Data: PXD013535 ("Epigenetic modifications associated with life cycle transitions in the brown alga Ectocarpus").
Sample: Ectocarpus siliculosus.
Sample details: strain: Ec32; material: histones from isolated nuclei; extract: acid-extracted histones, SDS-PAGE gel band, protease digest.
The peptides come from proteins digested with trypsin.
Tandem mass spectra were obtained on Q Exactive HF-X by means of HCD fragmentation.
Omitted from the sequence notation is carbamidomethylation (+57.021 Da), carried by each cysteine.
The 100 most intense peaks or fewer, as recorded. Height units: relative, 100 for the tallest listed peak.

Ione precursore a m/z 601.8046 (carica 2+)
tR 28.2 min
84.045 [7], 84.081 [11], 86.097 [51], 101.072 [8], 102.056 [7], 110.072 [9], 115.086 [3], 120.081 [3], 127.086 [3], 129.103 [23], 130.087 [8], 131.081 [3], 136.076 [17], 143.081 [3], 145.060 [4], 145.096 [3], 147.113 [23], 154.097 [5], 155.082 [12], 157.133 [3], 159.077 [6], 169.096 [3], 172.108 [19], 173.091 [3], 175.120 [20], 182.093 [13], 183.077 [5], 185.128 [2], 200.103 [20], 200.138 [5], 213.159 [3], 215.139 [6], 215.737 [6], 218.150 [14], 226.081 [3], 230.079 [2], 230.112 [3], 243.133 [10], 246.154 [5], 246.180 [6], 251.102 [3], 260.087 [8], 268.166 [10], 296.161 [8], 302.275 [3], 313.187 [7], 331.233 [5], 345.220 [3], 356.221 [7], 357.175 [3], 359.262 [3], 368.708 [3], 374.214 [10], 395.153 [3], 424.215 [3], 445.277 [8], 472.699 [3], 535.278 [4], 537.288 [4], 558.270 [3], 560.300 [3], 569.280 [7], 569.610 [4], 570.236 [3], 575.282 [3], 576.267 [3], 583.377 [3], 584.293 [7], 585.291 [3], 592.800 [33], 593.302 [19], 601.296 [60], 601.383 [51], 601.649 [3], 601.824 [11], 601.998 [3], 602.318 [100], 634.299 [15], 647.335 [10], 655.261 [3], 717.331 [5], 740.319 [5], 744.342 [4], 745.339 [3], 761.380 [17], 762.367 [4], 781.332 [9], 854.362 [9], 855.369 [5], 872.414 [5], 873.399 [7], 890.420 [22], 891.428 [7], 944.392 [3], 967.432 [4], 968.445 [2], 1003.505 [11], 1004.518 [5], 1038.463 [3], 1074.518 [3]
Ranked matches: {"QAIENSDNLAK": "confident"}
Elemental formula: C49H83N15O20 | Theoretical neutral mass: 1201.5939 Da | Intensity explained: 46% | Backbone bonds with an ion: 9 of 10 | Protein: FCP1 homology domain-containing protein (Esi_0146_0063, D7FKN5) | Position in protein: 88-98 | Organism: Ectocarpus siliculosus | Precursor neutral mass: 1201.595 Da
Annotation:
ion	m/z
imm(E-18)	84.045
imm(K-17)	84.081
imm(L/I)	86.097
a1	101.072
imm(E)	102.056
y1-18	129.103
y1-17	130.087
y1	147.113
internal-AI-28	157.133
a2	172.108
b2-18	182.093
b2-17	183.077
internal-AI	185.128
b2	200.103
y2-18	200.138
internal-IE-28	215.139
y2	218.150
internal-DN	230.079
internal-IE	243.133
b3-17	296.161
b3	313.187
y3	331.233
internal-IEN	357.175
b4-18	424.215
y4	445.277
y5	560.300
precursor-18(2+)	592.800
precursor-18(2+) isotope	593.302
y6	647.335
b7-18	740.319
y7	761.380
b8-18	854.362
b8-18 isotope	855.369
y8-18	872.414
y8-17	873.399
y8	890.420
y8 isotope	891.428
y9	1003.505
y9 isotope	1004.518